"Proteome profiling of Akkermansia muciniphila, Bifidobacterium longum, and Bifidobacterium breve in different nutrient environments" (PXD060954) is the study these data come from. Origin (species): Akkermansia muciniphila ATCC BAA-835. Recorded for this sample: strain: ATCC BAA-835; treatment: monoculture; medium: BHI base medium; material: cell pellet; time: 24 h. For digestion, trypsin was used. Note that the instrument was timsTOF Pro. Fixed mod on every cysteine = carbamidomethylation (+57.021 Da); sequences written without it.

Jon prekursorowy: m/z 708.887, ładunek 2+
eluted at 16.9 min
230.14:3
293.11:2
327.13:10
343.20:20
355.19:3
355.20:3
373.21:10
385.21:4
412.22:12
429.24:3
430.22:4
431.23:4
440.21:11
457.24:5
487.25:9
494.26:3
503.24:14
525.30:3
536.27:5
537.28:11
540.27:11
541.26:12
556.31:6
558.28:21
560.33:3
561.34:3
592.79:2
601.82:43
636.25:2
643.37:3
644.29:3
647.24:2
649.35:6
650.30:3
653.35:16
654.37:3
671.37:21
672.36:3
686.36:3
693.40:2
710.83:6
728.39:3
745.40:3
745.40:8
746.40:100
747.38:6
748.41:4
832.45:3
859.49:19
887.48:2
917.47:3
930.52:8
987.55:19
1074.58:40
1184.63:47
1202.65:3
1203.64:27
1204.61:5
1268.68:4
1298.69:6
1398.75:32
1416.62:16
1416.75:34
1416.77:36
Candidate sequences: {"TLQSGAIPIYEPK": 0.99}
Chemical formula: C65H105N15O20; Bond coverage: 9 of 12; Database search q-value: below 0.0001; Source protein: UDP-glucose 6-dehydrogenase (Amuc_1435, B2UKY4); Organism: Akkermansia muciniphila; Precursor neutral mass: 1415.759 Da; Order not fixed by the main ion series: T1-L2, E11-K13
Peak annotations: 373.21 [y3], 536.27 [y4], 649.35 [y5], 746.40 [y6], 859.49 [y7], 930.52 [y8], 987.55 [y9], 1074.58 [y10], 1202.65 [y11], 601.82 [y11^2], 343.20 [b3], 430.22 [b4], 487.25 [b5], 558.28 [b6], 671.37 [b7], 355.20 [y3-18], 728.39 [y6-18], 1184.63 [y11-18], 1298.69 [y12-17], 412.22 [b4-18], 540.27 [b6-18], 541.26 [b6-17], 653.35 [b7-18], 643.37 [a7], 1416.77 [precursor], 293.11 [internal-YE], 503.24 [internal-PIYE]